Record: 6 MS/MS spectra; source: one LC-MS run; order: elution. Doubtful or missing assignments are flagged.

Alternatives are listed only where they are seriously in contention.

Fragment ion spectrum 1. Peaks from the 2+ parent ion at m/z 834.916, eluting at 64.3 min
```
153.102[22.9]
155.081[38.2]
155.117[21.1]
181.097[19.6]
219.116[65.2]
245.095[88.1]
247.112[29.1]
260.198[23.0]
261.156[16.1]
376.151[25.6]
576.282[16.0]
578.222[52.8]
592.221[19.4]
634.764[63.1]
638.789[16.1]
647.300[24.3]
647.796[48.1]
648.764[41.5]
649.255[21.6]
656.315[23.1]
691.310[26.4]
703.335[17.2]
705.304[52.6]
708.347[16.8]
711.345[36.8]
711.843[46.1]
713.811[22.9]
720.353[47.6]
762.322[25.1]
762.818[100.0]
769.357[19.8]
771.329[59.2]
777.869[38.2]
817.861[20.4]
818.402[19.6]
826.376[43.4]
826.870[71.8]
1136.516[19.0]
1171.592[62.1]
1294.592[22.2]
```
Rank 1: GPVPM[Oxidation]PANAAVSDADLK (confidence 0.60)
Ions assigned:
```
153.102[22.9] unknown
155.081[38.2] b2
155.117[21.1] unknown
181.097[19.6] unknown
219.116[65.2] unknown
245.095[88.1] unknown
247.112[29.1] unknown
260.198[23.0] y2
261.156[16.1] unknown
376.151[25.6] unknown
576.282[16.0] unknown
578.222[52.8] unknown
592.221[19.4] unknown
634.764[63.1] unknown
638.789[16.1] unknown
647.300[24.3] unknown
647.796[48.1] unknown
648.764[41.5] unknown
649.255[21.6] unknown
656.315[23.1] unknown
691.310[26.4] unknown
703.335[17.2] unknown
705.304[52.6] unknown
708.347[16.8] y14++
711.345[36.8] unknown
711.843[46.1] unknown
713.811[22.9] unknown
720.353[47.6] unknown
762.322[25.1] unknown
762.818[100.0] unknown
769.357[19.8] unknown
771.329[59.2] unknown
777.869[38.2] unknown
817.861[20.4] unknown
818.402[19.6] unknown
826.376[43.4] unknown
826.870[71.8] unknown
1136.516[19.0] unknown
1171.592[62.1] y12
1294.592[22.2] b14
```

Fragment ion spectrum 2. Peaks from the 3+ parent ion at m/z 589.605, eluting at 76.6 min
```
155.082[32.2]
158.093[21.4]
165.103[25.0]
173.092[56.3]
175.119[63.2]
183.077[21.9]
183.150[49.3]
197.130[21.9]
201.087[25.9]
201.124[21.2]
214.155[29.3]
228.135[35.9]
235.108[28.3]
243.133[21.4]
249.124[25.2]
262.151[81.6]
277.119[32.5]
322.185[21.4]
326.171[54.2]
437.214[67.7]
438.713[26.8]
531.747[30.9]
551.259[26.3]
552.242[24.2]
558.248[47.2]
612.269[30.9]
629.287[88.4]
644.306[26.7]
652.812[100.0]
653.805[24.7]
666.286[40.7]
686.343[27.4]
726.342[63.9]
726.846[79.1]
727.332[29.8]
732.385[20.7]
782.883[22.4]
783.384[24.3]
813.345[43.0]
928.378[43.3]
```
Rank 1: KDANEAPLDFNN[Deamidated]FRD (confidence 0.90); KDANEAPLDFN[Deamidated]NFRD (confidence 0.10)
The site of the modification is ambiguous.
Ions assigned (best match):
```
155.082[32.2] unknown
158.093[21.4] unknown
165.103[25.0] unknown
173.092[56.3] unknown
175.119[63.2] unknown
183.077[21.9] unknown
183.150[49.3] unknown
197.130[21.9] unknown
201.087[25.9] unknown
201.124[21.2] unknown
214.155[29.3] unknown
228.135[35.9] unknown
235.108[28.3] unknown
243.133[21.4] unknown
249.124[25.2] unknown
262.151[81.6] unknown
277.119[32.5] unknown
322.185[21.4] unknown
326.171[54.2] internal PLD
437.214[67.7] y3
438.713[26.8] unknown
531.747[30.9] unknown
551.259[26.3] b10++
552.242[24.2] y4
558.248[47.2] b5
612.269[30.9] b6-NH3
629.287[88.4] b6
644.306[26.7] unknown
652.812[100.0] unknown
653.805[24.7] unknown
666.286[40.7] y5
686.343[27.4] unknown
726.342[63.9] b7
726.846[79.1] unknown
727.332[29.8] unknown
732.385[20.7] unknown
782.883[22.4] unknown
783.384[24.3] unknown
813.345[43.0] y6
928.378[43.3] y7
```

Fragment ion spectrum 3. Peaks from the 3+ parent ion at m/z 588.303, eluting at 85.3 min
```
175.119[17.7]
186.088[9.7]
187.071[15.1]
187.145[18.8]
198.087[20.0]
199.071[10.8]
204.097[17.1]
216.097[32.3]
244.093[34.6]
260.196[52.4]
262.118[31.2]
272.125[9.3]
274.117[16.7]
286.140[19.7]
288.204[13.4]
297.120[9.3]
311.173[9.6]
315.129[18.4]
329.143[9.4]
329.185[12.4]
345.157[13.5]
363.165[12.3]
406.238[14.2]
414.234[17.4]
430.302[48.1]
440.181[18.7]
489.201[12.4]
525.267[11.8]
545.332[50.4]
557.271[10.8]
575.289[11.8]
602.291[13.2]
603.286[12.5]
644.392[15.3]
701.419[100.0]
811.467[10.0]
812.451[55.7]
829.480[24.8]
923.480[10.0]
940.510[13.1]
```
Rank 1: GSFNTIAN[Deamidated]QQGVDGIIK (confidence 0.70); GSFNTIANQ[Deamidated]QGVDGIIK (confidence 0.10); GSFN[Deamidated]TIANQQGVDGIIK (confidence 0.10)
Ions assigned (best match):
```
175.119[17.7] unknown
186.088[9.7] internal QG
187.071[15.1] internal AN[Deamidated]
187.145[18.8] y3++
198.087[20.0] internal NT-H2O
199.071[10.8] unknown
204.097[17.1] unknown
216.097[32.3] internal NT
244.093[34.6] internal N[Deamidated]Q
260.196[52.4] y2
262.118[31.2] internal FN
272.125[9.3] internal GVD
274.117[16.7] b3-H2O
286.140[19.7] internal DGI
288.204[13.4] unknown
297.120[9.3] unknown
311.173[9.6] internal NTI-H2O
315.129[18.4] internal AN[Deamidated]Q
329.143[9.4] unknown
329.185[12.4] internal NTI
345.157[13.5] internal FNT-H2O
363.165[12.3] internal FNT
406.238[14.2] y8-H2O++
414.234[17.4] unknown
430.302[48.1] y4
440.181[18.7] unknown
489.201[12.4] unknown
525.267[11.8] unknown
545.332[50.4] y5
557.271[10.8] unknown
575.289[11.8] unknown
602.291[13.2] b6-H2O
603.286[12.5] b6-NH3
644.392[15.3] y6
701.419[100.0] y7
811.467[10.0] y8-H2O
812.451[55.7] y8-NH3
829.480[24.8] y8
923.480[10.0] unknown
940.510[13.1] y9-NH3
```

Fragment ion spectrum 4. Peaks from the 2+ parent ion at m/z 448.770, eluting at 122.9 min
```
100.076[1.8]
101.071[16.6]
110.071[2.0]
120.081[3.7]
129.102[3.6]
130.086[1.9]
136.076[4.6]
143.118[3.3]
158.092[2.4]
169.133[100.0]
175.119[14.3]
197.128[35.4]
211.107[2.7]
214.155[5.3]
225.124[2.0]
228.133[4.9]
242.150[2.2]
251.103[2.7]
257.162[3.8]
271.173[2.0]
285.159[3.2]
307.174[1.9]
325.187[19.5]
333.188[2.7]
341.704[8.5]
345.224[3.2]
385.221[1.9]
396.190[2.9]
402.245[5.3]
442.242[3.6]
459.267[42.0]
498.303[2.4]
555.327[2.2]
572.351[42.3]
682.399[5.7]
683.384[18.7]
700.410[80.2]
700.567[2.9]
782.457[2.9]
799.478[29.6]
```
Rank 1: PVQLGGGIR (confidence 0.99)
Ions assigned:
```
100.076[1.8] unknown
101.071[16.6] imm Q
110.071[2.0] unknown
120.081[3.7] unknown
129.102[3.6] unknown
130.086[1.9] unknown
136.076[4.6] unknown
143.118[3.3] unknown
158.092[2.4] y1-NH3
169.133[100.0] a2
175.119[14.3] y1
197.128[35.4] b2
211.107[2.7] unknown
214.155[5.3] internal QL-CO
225.124[2.0] unknown
228.133[4.9] internal VQ
242.150[2.2] internal QL
251.103[2.7] unknown
257.162[3.8] unknown
271.173[2.0] y2-NH3
285.159[3.2] unknown
307.174[1.9] b3-H2O
325.187[19.5] b3
333.188[2.7] unknown
341.704[8.5] unknown
345.224[3.2] y3
385.221[1.9] y4-NH3
396.190[2.9] unknown
402.245[5.3] y4
442.242[3.6] y5-NH3
459.267[42.0] y5
498.303[2.4] unknown
555.327[2.2] y6-NH3
572.351[42.3] y6
682.399[5.7] unknown
683.384[18.7] y7-NH3
700.410[80.2] y7
700.567[2.9] unknown
782.457[2.9] y8-NH3
799.478[29.6] y8
```

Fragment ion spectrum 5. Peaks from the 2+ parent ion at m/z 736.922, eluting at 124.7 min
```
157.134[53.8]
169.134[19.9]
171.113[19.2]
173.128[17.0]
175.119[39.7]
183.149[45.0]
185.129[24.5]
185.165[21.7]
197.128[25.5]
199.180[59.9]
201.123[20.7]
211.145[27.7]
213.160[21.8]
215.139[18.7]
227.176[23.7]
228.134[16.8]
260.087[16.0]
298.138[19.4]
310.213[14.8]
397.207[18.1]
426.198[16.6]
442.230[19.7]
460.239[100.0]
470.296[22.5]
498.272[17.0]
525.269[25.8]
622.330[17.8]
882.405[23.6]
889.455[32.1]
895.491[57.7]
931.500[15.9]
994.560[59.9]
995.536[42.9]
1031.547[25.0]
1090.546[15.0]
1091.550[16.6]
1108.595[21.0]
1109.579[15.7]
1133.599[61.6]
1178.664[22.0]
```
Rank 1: KIEVPVDNVLAIY (confidence 0.35)
Ions assigned:
```
157.134[53.8] unknown
169.134[19.9] unknown
171.113[19.2] unknown
173.128[17.0] unknown
175.119[39.7] unknown
183.149[45.0] unknown
185.129[24.5] unknown
185.165[21.7] unknown
197.128[25.5] unknown
199.180[59.9] unknown
201.123[20.7] unknown
211.145[27.7] unknown
213.160[21.8] unknown
215.139[18.7] unknown
227.176[23.7] unknown
228.134[16.8] unknown
260.087[16.0] unknown
298.138[19.4] unknown
310.213[14.8] unknown
397.207[18.1] unknown
426.198[16.6] unknown
442.230[19.7] unknown
460.239[100.0] unknown
470.296[22.5] b4
498.272[17.0] unknown
525.269[25.8] unknown
622.330[17.8] unknown
882.405[23.6] unknown
889.455[32.1] y8-NH3
895.491[57.7] b8
931.500[15.9] unknown
994.560[59.9] b9
995.536[42.9] unknown
1031.547[25.0] unknown
1090.546[15.0] unknown
1091.550[16.6] unknown
1108.595[21.0] unknown
1109.579[15.7] unknown
1133.599[61.6] unknown
1178.664[22.0] b11
```

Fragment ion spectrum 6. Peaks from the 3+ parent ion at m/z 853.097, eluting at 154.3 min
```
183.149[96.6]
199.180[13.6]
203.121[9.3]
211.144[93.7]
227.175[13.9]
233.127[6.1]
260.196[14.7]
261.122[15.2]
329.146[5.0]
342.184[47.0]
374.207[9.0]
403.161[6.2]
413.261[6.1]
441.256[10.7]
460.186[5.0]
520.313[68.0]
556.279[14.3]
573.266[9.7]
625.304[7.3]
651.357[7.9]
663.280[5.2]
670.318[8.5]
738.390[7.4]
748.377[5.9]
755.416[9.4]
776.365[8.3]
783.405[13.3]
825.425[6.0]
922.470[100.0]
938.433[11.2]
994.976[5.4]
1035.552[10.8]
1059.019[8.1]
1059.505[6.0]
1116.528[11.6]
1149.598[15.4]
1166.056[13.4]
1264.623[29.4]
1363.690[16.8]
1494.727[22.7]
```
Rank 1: ILVDQLSVFAALEGTESAAEAASSR with a sodium ion in place of a proton (+21.982 Da); the site is not settled (confidence 0.35)
Ions assigned:
```
183.149[96.6] unknown
199.180[13.6] a2
203.121[9.3] unknown
211.144[93.7] unknown
227.175[13.9] b2
233.127[6.1] unknown
260.196[14.7] unknown
261.122[15.2] unknown
329.146[5.0] unknown
342.184[47.0] unknown
374.207[9.0] unknown
403.161[6.2] unknown
413.261[6.1] unknown
441.256[10.7] unknown
460.186[5.0] unknown
520.313[68.0] unknown
556.279[14.3] unknown
573.266[9.7] unknown
625.304[7.3] unknown
651.357[7.9] unknown
663.280[5.2] unknown
670.318[8.5] unknown
738.390[7.4] unknown
748.377[5.9] unknown
755.416[9.4] unknown
776.365[8.3] unknown
783.405[13.3] unknown
825.425[6.0] unknown
922.470[100.0] unknown
938.433[11.2] y19++
994.976[5.4] y20++
1035.552[10.8] unknown
1059.019[8.1] y21++
1059.505[6.0] unknown
1116.528[11.6] y22++
1149.598[15.4] unknown
1166.056[13.4] y23++
1264.623[29.4] unknown
1363.690[16.8] unknown
1494.727[22.7] unknown
```

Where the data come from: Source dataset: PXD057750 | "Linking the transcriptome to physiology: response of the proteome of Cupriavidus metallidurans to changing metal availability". Sample species: Cupriavidus metallidurans CH34. Conditions of this sample: medium: Tris-buffered mineral salt medium with sodium gluconate. For digestion, trypsin was used. Peptides were fragmented with HCD and the spectra were recorded on Orbitrap Exploris 480.